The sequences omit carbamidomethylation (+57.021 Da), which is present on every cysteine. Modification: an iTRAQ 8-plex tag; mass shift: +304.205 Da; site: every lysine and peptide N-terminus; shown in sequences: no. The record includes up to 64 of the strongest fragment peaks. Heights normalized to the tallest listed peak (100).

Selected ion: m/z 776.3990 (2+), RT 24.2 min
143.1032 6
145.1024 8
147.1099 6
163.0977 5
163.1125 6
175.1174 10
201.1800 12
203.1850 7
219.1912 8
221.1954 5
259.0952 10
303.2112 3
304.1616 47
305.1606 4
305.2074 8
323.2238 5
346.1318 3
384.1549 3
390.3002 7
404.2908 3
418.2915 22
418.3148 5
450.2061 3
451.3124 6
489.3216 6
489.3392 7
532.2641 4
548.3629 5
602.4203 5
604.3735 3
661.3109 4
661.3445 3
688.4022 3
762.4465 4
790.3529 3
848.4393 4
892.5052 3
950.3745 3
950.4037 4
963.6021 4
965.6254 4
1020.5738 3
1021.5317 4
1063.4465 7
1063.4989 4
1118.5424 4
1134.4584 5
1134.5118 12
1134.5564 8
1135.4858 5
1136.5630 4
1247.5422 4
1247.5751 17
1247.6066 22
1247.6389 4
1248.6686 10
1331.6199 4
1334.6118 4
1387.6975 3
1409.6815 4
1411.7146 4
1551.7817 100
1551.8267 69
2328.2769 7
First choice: LALCEELDER, 99%
Formula: C58[13C]7H110N17[15N]O23S
Mass error: -5.3 ppm
Explained intensity: 24%
Bond coverage: 8 of 9
From protein: DUF7906 domain-containing protein (Ahy_A05g023431, A0A445D3H3)
Taxon: Arachis hypogaea
Assignments: y(2) = 304.1616, b(1) = 418.2915, y(9) = 1134.5118, b(8) = 1248.6686, y(1) = 175.1174, a(1) = 390.3002, b(2) = 489.3392, b(3) = 602.4203, y(4) = 532.2641, y(5) = 661.3109, b(4) = 762.4465, y(7) = 950.3745, y(6) = 790.3529

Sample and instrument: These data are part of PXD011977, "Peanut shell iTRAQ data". The sample derives from Arachis hypogaea. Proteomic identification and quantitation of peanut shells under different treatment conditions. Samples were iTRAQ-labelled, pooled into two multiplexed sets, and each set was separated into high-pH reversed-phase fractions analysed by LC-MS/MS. Sample details: run type: fraction series; material: shell; extract: high-pH reversed-phase peptide fraction; itraq channels: mixed treatment conditions. Digest: trypsin. Data were collected on TripleTOF 5600.